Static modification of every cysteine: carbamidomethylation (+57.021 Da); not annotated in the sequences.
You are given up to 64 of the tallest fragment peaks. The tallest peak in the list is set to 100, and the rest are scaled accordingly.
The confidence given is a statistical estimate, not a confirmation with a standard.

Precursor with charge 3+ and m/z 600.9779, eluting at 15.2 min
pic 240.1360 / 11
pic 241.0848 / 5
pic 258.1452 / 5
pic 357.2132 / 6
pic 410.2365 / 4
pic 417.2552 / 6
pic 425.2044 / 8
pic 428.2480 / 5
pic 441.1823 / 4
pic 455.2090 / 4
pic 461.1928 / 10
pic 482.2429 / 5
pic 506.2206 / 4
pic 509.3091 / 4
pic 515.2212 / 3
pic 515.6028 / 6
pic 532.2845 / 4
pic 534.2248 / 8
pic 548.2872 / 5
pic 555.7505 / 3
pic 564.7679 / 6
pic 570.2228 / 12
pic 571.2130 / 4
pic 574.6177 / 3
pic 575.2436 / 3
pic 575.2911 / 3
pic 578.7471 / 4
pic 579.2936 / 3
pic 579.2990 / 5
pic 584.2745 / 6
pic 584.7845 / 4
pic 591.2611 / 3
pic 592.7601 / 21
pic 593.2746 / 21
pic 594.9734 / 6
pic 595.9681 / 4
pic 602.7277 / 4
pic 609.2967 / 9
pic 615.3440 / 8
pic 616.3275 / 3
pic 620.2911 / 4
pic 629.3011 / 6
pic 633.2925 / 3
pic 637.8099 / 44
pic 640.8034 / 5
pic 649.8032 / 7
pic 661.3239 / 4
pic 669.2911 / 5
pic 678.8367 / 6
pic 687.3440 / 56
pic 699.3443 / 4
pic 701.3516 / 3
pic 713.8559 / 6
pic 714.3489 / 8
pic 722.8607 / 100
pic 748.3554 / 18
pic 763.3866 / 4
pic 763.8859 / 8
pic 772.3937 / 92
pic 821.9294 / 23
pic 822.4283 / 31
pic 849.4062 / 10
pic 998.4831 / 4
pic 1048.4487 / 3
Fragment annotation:
- y11 2+, 609.2967
- y12 2+ +G, 637.8099
- y13 2+ +V, 687.3440
- y14 2+ +A, 722.8607
- y15 2+ +V, 772.3937
- y16 2+ +V, 821.9294
- y16 3+, 548.2872
- b3 +GTV, 258.1452
- b4 +V, 357.2132
- b5 +A, 428.2480
- y6-NH3, 699.3443
- y12-NH3 2+, 629.3011
- y13-NH3 2+, 678.8367
- y14-H2O 2+, 713.8559
- y14-NH3 2+, 714.3489
- y15-H2O 2+, 763.3866
- y15-NH3 2+, 763.8859
- b3-H2O, 240.1360
- b5-H2O, 410.2365
- b6-H2O, 509.3091
- parent-H2O 3+, 594.9734
- y16 2+ isotope, 822.4283
Best candidate: GTVVAVGNGSKDHTMTVK - very likely
PTMs: none; Formula: C75H129N23O26S; Precursor mass error: -4.5 ppm; Matched intensity: 63%; Backbone bonds with an ion: 6 of 17; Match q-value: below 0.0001; Observed mass: 1799.912 Da; Residues the ladder does not order: G1-T2, N8-K18

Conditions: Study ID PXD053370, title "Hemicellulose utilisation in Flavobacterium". Sample: Flavobacterium sp. F52. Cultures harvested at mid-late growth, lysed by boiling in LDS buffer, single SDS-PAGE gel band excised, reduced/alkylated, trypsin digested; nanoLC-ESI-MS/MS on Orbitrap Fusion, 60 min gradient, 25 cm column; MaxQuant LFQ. Protein cleavage by trypsin. The spectra were recorded on Orbitrap Fusion.